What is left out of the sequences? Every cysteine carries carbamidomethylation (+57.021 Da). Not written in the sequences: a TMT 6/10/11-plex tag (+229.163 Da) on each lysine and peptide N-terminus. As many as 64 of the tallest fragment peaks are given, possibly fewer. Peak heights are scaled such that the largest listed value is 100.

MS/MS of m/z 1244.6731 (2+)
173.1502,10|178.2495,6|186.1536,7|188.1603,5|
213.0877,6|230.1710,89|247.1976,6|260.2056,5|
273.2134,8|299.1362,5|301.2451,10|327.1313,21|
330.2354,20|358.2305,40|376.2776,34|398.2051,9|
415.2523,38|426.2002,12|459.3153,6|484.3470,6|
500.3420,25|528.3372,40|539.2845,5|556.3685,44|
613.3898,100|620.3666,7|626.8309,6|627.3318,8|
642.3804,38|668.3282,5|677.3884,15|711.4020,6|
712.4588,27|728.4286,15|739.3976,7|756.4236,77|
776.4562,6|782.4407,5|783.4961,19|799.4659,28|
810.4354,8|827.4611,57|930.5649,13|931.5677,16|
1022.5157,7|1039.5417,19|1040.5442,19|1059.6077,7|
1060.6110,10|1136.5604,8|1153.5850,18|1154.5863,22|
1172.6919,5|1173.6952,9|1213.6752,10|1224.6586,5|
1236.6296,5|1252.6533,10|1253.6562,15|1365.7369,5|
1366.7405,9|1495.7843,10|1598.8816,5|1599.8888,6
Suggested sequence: QGLNNAPDNVLEFAVGPM(ox)K
Assignment confidence: 99%
Modifications: oxidation on M18
Molecular formula: C104[13C]8H180N26[15N]2O33S
Intensity explained: 82%
Cleavages seen: 14 of 18
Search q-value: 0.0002
Species: Desulfitobacterium hafniense
Observed mass: 2487.332 Da
Order taken from the database: P7-D8, E12-A14, P17-M18
Assignments: 613.3898 y4-CH4SO | 230.1710 tag ion | 756.4236 b5 | 827.4611 b6 | 556.3685 y3-CH4SO | 358.2305 b1 | 528.3372 b3 | 415.2523 b2 | 642.3804 b4 | 376.2776 y1 | 799.4659 a6 | 712.4588 y5-CH4SO | 500.3420 a3 | 1154.5863 b9 iso1 | 327.1313 internal PDN | 330.2354 a1 | 1040.5442 b8 iso1 | 783.4961 y6-CH4SO | 1039.5417 b8 | 1153.5850 b9 | 677.3884 y4 | 728.4286 a5 | 930.5649 y7-CH4SO | 426.2002 internal PDNV | 1252.6533 b10 | 1136.5604 b9-NH3 | 810.4354 b6-NH3 | 1059.6077 y8-CH4SO | 1022.5157 b8-NH3 | 739.3976 b5-NH3 | 620.3666 y3 | 213.0877 internal PD | 776.4562 y5 | 459.3153 y2-CH4SO | 1172.6919 y9-CH4SO | 1365.7369 b11 | 1224.6586 a10 | 539.2845 internal PDNVL | 668.3282 internal PDNVLE

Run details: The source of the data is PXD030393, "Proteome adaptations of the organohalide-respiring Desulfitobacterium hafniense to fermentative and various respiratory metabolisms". In terms of species, the sample is from Desulfitobacterium hafniense DCB-2. Experimental condition: strain: DCB-2; material: cells; extract: OFF-Gel peptide fraction; fraction: 02. The proteins underwent trypsin digestion. Spectra from Orbitrap Fusion Lumos, fragmentation method HCD.